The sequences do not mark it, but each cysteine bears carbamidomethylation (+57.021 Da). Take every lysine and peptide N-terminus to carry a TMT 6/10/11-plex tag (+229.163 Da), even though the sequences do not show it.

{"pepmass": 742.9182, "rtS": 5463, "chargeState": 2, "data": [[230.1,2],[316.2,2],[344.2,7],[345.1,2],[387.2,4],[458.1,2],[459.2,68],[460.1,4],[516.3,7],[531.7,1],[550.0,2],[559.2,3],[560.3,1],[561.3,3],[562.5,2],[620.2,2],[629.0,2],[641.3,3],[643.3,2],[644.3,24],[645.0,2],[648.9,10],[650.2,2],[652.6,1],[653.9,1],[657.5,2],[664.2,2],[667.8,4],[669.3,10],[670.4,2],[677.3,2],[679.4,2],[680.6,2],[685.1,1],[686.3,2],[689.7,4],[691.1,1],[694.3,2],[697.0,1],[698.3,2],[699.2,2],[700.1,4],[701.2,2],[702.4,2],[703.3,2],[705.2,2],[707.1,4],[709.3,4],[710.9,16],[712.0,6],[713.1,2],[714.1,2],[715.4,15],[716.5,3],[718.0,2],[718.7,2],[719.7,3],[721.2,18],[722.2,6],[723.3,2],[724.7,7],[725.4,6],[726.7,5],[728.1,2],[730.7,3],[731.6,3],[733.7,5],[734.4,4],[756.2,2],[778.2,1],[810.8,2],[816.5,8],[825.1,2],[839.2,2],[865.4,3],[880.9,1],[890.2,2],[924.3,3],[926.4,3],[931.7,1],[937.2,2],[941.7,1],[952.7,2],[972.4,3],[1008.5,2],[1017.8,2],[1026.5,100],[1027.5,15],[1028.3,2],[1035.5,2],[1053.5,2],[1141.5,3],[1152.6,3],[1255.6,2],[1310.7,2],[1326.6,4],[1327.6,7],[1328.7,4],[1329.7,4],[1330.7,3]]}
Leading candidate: NDPLPVSTVGTR [secure]
PTMs: only the fixed ones | Elemental formula: C61[13C]4H110N17[15N]O21 | Bonds covered: 6 of 11 | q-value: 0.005 | Neutral mass: 1483.822 Da | Residues the ladder does not order: P3-L4, P5-V6, S7-V9, G10-T11
Peaks accounted for: y8 816.5; y10 1026.5; y11 1141.5; b1 344.2; b2 459.2; b4 669.3; b6 865.4; b9 1152.6; b11 1310.7; y5-NH3 516.3; y10-H2O 1008.5; a4 641.3; b2 M+1 460.1; b4 M+1 670.4; y10 M+1 1027.5

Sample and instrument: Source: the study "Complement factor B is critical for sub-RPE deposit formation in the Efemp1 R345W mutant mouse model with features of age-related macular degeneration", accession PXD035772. organism=Mus musculus. Digest: trypsin. The instrument in this experiment was Orbitrap Fusion Lumos; ions were fragmented by CID. Expect fragment mass errors of up to 0.5 m/z.